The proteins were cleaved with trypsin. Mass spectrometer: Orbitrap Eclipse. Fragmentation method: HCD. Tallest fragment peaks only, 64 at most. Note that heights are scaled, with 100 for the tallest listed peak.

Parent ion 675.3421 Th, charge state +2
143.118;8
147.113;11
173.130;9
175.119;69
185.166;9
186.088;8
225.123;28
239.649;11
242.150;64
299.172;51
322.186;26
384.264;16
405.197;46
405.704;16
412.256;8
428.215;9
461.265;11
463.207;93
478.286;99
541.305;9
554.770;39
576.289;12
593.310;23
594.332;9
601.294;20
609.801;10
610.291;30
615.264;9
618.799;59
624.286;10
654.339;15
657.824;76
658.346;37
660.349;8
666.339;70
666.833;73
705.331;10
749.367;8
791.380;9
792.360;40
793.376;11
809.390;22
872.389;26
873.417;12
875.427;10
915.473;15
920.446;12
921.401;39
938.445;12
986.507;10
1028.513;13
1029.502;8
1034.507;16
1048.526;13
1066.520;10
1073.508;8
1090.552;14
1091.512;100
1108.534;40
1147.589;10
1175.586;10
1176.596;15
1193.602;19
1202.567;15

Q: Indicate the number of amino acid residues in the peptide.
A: It has 11 residues.

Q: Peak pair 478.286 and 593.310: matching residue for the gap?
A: The spacing comes out at 115.024. That corresponds to aspartate (D), residue mass 115.027.

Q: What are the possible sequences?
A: LQGLESEDRFR (99%)

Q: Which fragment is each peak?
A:
mz,ion
175.12,y1
322.19,y2
478.29,y3
593.31,y4
809.39,y6
405.20,y6²⁺
938.45,y7
1108.53,y9
554.77,y9²⁺
618.80,y10²⁺
242.15,b2
299.17,b3
412.26,b4
541.31,b5
872.39,b8
1028.51,b9
1175.59,b10
461.27,y3-NH3
576.29,y4-NH3
705.33,y5-NH3
791.38,y6-H2O
792.36,y6-NH3
921.40,y7-NH3
1034.51,y8-NH3
1091.51,y9-NH3
609.80,y10-H2O²⁺
610.29,y10-NH3²⁺
225.12,b2-NH3
666.34,parent-H2O²⁺
666.83,parent-NH3²⁺
186.09,int(QG)
428.22,int(QGLE)

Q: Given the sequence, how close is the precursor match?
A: The mass error is -2.9 ppm, as the calculated m/z is 675.3440.

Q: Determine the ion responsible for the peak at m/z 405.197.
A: m/z 405.197: y6²⁺, the last 6 residues (SEDRFR), charge 2+.

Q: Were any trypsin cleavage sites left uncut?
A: The sequence shows 1: after R9.

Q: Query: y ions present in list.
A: y1, y2, y3, y4, y6, y7, y9 and y10.